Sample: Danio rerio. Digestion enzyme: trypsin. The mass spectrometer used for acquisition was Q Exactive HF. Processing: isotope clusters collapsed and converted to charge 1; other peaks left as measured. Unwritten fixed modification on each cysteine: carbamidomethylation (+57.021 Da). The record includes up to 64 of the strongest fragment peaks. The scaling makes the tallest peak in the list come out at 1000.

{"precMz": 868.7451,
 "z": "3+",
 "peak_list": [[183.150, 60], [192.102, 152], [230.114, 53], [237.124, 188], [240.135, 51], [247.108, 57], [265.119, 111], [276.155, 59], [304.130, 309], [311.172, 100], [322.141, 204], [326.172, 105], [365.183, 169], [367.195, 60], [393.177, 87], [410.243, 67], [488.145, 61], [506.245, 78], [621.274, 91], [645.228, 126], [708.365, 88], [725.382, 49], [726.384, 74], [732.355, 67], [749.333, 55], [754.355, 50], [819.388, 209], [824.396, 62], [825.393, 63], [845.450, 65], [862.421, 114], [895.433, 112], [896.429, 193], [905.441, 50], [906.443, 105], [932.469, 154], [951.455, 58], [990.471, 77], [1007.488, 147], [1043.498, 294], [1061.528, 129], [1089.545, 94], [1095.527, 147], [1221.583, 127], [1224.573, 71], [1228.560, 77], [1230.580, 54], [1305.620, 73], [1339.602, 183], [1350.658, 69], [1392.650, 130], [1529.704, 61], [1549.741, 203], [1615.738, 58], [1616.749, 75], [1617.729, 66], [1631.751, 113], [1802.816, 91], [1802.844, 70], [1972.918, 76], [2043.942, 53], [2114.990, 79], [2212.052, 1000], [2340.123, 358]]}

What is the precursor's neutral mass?
2603.213 Da, from (m/z − 1.00728) × 3.

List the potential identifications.
YTGAPAAAVWSHSTDVQLQDTEEK (0.99)

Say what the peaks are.
int. TGA = 230.114, a2 = 237.124, int. APA = 240.135, b2-H2O = 247.108, b2 = 265.119, y2 = 276.155, b3-H2O = 304.130, int. APAA = 311.172, b3 = 322.141, a4 = 365.183, b4 = 393.177, int. PAAAV = 410.243, y4 = 506.245, y5 = 621.274, y6 = 749.333, y7 = 862.421, y16 2+ = 951.455, y8 = 990.471, y9 = 1089.545, y11 = 1305.620, y12 = 1392.650, y13 = 1529.704, y14 = 1616.749, y15 = 1802.816, y17 = 1972.918, y18 = 2043.942, y19 = 2114.990, y20 = 2212.052, y22 = 2340.123